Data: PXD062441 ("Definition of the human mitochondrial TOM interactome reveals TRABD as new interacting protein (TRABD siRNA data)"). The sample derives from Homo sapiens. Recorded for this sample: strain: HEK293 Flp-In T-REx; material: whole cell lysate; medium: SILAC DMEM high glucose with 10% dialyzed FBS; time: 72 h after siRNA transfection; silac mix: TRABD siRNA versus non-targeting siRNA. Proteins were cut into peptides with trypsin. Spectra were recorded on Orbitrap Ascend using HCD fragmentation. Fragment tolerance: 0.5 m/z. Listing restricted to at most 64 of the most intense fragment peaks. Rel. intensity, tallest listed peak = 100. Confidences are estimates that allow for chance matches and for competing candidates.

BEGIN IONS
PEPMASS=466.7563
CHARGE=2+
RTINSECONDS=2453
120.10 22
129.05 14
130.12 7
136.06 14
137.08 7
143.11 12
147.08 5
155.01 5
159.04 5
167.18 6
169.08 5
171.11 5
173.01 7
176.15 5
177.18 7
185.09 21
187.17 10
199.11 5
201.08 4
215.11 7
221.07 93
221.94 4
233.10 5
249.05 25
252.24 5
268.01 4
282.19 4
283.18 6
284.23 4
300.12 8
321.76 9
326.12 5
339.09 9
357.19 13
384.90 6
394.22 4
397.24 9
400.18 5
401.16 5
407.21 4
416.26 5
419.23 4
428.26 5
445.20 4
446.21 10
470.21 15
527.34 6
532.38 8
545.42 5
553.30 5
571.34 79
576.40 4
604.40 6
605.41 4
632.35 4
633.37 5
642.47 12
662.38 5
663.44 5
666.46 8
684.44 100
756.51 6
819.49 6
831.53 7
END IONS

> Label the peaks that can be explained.
120.10 = immonium F, 167.18 = y1-H2O, 185.09 = y1, 221.07 = a2, 249.05 = b2, 282.19 = y2-H2O, 283.18 = y2-NH3, 300.12 = y2, 339.09 = y3-H2O, 357.19 = y3, 445.20 = b4-H2O, 470.21 = y4, 553.30 = y5-H2O, 571.34 = y5, 576.40 = b5, 633.37 = b6, 666.46 = y6-H2O, 684.44 = y6, 831.53 = y7

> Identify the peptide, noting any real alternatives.
TFITIGDR(+10)
Match confidence: almost certain, 99%

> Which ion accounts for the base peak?
The ion y6 gives the peak at m/z 684.44; it corresponds to the last 6 residues (ITIGDR), charge 1+.